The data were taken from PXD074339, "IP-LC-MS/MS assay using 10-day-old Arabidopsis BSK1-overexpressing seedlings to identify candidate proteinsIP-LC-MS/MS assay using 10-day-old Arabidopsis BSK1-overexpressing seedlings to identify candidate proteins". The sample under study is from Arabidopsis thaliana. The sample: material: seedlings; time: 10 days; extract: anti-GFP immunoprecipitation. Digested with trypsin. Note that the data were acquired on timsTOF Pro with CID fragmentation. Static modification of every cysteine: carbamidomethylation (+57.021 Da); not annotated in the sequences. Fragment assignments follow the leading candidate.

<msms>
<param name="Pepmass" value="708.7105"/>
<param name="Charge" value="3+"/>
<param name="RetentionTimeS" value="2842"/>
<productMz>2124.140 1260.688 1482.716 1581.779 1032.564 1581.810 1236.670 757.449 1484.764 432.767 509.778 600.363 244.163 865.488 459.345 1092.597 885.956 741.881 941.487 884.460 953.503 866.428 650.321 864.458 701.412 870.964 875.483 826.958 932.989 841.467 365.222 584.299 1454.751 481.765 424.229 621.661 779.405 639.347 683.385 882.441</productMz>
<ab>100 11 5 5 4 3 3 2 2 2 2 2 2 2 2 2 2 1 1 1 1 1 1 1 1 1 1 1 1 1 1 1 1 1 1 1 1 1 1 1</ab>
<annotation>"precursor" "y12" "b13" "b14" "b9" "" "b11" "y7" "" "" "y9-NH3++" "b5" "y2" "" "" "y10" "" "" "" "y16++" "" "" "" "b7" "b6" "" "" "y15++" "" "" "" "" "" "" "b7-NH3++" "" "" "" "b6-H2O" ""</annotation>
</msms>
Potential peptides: {"VRTDKTYPAGFMDVVSIPK": "probable"}
Modified residues: none | Mass error: +0.5 ppm | Cleavages seen: 11 of 18 | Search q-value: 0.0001 | Precursor neutral mass: 2123.110 Da